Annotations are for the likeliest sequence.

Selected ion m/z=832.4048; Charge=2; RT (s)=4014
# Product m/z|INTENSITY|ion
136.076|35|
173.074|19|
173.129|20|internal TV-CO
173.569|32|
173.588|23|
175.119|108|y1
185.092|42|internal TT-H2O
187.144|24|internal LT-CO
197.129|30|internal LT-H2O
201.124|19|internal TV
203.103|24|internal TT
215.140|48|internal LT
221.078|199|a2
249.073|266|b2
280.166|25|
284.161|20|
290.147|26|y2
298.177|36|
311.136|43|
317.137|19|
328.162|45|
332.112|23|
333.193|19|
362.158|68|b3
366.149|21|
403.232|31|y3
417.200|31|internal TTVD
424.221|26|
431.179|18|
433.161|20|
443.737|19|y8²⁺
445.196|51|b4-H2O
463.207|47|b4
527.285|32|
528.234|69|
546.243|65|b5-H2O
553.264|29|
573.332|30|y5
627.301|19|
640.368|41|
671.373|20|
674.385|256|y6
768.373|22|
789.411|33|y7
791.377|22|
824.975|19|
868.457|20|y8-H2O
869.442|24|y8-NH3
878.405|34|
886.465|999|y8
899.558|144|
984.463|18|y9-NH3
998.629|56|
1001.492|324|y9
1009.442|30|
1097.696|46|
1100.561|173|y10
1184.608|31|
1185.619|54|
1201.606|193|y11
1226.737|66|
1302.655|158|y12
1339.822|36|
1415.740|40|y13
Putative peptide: C[Methylthio]VLTTVDPDTGIIDR
Est. probability: 0.99
Monoisotopic mass: 1662.7957 Da
Precursor error: -0.4 ppm
Share of listed intensity explained: 74%
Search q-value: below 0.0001
Protein: Mitochondrial amidoxime reducing component 2 (Mtarc2, Q922Q1)
Measured neutral mass: 1662.795 Da

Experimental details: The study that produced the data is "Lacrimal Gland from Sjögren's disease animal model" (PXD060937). The specimen is from Mus musculus. The study compares the lacrimal gland proteome of a mouse model of Sjögren's disease and aqueous-deficient dry eye with wild-type control mice. Lacrimal glands from 38-week-old male NOD-derived NOR/LtJ mice and age- and sex-matched BALB/c controls were analysed by label-free quantitative proteomics. Recorded for this sample: material: lacrimal gland; strain: NOR/LtJ (NOD-derived); health: Sjögren's disease model (dry eye); time: 38 weeks of age; extract: urea lysate, S-Trap tryptic digest. Digested with trypsin. The spectra come from Orbitrap Fusion ETD, and fragmentation was by HCD.